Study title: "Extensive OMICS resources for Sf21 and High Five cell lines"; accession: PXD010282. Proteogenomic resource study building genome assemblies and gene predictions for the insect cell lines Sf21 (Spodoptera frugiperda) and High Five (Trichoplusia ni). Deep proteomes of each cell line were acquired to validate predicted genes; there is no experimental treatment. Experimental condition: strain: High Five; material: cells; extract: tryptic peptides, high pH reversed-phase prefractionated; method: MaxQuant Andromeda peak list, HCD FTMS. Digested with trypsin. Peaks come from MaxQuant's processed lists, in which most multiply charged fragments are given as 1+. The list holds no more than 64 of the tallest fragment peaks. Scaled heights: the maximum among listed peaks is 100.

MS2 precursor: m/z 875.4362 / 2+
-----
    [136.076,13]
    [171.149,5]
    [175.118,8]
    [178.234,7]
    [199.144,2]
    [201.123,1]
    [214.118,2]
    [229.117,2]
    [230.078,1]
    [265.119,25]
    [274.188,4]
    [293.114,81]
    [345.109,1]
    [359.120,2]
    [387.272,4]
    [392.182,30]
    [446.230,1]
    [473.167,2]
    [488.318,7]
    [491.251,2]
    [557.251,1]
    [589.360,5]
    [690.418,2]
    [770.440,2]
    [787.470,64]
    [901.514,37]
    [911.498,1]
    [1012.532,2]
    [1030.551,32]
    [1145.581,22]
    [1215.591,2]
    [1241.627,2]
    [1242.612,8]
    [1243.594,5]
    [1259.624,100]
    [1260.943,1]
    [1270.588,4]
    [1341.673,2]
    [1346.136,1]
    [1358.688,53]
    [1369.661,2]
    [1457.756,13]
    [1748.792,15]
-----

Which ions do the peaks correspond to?
immonium Y = 136.076, int. VV-CO = 171.149, y1 = 175.118, int. VV = 199.144, int. EV-CO = 201.123, int. VN = 214.118, int. EV = 229.117, int. ND = 230.078, a2 = 265.119, y2 = 274.188, b2 = 293.114, int. NDE = 359.120, y3 = 387.272, b3 = 392.182, int. NDEN = 473.167, y4 = 488.318, b4 = 491.251, y5 = 589.360, y6 = 690.418, y7-NH3 = 770.440, y7 = 787.470, y8 = 901.514, y9-H2O = 1012.532, y9 = 1030.551, y10 = 1145.581, y11-H2O = 1241.627, y11-NH3 = 1242.612, y11 = 1259.624, y12-NH3 = 1341.673, y12 = 1358.688, y13 = 1457.756

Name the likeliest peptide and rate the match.
YEVVNDENPTTTIVR (prob. 99%)

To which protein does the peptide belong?
Hemocyte protein-glutamine gamma-glutamyltransferase-like (LOC113502570, A0A7E5WGY8, Trichoplusia ni), residues 25 to 39.